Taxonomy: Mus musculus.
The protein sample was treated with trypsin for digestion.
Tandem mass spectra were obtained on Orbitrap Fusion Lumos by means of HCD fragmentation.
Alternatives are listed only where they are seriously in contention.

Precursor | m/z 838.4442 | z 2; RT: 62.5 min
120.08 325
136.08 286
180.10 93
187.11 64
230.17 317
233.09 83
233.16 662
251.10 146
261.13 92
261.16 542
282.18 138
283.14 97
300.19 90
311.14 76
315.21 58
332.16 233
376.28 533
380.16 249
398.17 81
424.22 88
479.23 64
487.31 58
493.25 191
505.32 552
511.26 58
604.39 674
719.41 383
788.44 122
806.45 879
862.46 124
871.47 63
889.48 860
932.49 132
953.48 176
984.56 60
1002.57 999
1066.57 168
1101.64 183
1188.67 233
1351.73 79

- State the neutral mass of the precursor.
  1674.874 Da, which is the difference m/z − 1.00728 multiplied by 2.

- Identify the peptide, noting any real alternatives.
  LFYSVLM[+15.9949]SDVEK[+229.1629]
Chance of being right: 0.99
Other candidates: none found

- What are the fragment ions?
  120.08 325 Imm-F
136.08 286 Imm-Y
180.10 93 n/a
187.11 64 internal SV
230.17 317 intact tag
233.09 83 internal YS-H2O
233.16 662 a2
251.10 146 internal YS
261.13 92 internal LM[+15.9949]
261.16 542 b2
282.18 138 internal SVL-H2O
283.14 97 internal FY-CO
300.19 90 internal SVL
311.14 76 internal FY
315.21 58 n/a
332.16 233 n/a
376.28 533 y1
380.16 249 internal FYS-H2O
398.17 81 internal FYS
424.22 88 b3
479.23 64 n/a
487.31 58 y2-H2O
493.25 191 b4-H2O
505.32 552 y2
511.26 58 b4
604.39 674 y3
719.41 383 y4
788.44 122 y5-H2O
806.45 879 y5
862.46 124 n/a
871.47 63 n/a
889.48 860 y6-CH4SO
932.49 132 n/a
953.48 176 y6
984.56 60 n/a
1002.57 999 y7-CH4SO
1066.57 168 y7
1101.64 183 y8-CH4SO
1188.67 233 y9-CH4SO
1351.73 79 y10-CH4SO

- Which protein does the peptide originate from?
  NADP-dependent malic enzyme (Me1, P06801), residues 85 to 96.

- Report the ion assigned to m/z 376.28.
  The m/z 376.28 peak is y1, meaning the last residue (K), charge 1+.

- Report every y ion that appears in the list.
  y1, y2, y3, y4, y5, y6 and y7.

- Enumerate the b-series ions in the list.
  b2, b3 and b4.